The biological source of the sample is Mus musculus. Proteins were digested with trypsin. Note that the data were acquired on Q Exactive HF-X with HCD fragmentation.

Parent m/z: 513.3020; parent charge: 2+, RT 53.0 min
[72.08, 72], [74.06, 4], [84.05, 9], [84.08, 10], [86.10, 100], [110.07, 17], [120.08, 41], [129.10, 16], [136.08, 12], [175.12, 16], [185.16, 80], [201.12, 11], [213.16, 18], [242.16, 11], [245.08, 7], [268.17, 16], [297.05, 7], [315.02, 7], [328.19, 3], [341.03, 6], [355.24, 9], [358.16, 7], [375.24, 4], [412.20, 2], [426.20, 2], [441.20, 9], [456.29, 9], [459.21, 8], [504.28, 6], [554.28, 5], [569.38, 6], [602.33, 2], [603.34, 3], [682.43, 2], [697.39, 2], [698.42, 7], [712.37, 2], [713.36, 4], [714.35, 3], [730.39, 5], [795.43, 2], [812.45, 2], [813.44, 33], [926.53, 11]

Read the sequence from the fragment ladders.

The precursor ion (m/z 513.3020, charge 2+) has a neutral mass of 1024.589 Da.

y series (read from the C-terminus; start 19.018, water plus a proton):
y? 242.16: +223.14 = residues not identified by this step
y? 355.24: +113.08 = L/I
y? 456.29: +101.05 = T
y? 569.38: +113.09 = L/I
y? 698.42: +129.04 = E
y? 813.44: +115.02 = D
y? 926.53: +113.09 = L/I
From: last y ion; to: whole peptide (MH+); difference: 99.07 = V

The b ladder begins at 1.007 (a proton) and is read from the N-terminus:
b2 213.16: +212.15 = possibly L/I + V (order not shown)
b3 328.19: +115.03 = D

Together the steps give VLDELTL{223.14}, with each open stretch written as its mass. Leu and Ile weigh the same, so both are written L.

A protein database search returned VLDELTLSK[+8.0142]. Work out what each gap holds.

- SK[+8.0142]: calculated 223.141, observed 223.14
The peptide's calculated mass is 1024.590 Da.

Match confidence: very high, 99%
Fragment annotation: 242.16 y2 +SK[+8.0142] | 355.24 y3 +L | 456.29 y4 +T | 569.38 y5 +L | 698.42 y6 +E | 813.44 y7 +D | 926.53 y8 +L | 213.16 b2 +VL | 328.19 b3 +D | 795.43 y7-H2O | 185.16 a2 | 201.12 int(LS) | 245.08 int(DE) | 358.16 int(LDE) | 459.21 int(DELT) | 72.08 imm V | 74.06 imm T | 84.05 imm E-H2O | 86.10 imm L/I